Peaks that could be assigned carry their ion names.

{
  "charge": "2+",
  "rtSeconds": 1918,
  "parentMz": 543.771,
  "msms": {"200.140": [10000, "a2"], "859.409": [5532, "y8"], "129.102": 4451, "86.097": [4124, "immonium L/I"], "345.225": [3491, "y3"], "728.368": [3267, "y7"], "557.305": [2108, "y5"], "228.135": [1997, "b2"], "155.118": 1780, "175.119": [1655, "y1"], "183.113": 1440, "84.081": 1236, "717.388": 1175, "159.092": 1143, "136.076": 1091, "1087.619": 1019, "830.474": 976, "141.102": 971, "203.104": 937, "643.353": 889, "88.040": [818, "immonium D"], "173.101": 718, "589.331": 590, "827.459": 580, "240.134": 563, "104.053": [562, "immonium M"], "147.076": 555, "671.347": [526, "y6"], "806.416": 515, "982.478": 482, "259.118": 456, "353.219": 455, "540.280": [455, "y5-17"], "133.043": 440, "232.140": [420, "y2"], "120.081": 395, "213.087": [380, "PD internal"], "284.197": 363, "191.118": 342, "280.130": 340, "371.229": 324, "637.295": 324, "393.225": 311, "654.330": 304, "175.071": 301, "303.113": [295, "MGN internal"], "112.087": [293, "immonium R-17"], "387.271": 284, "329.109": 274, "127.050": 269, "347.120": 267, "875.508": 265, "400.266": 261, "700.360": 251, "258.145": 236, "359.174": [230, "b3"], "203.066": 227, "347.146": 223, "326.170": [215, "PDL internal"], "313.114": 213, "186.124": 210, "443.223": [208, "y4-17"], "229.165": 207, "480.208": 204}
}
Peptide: NIMGNPDLGR
Confidence: 99%
PTMs: none
Chemical formula: C44H75N15O15S
Theoretical neutral mass: 1085.5288 Da
Share of listed intensity explained: 56%
Observed mass: 1085.527 Da

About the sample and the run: Experimental condition: organism: Physcomitrella patens. Cleavage enzyme: trypsin. Data were collected on Q Exactive.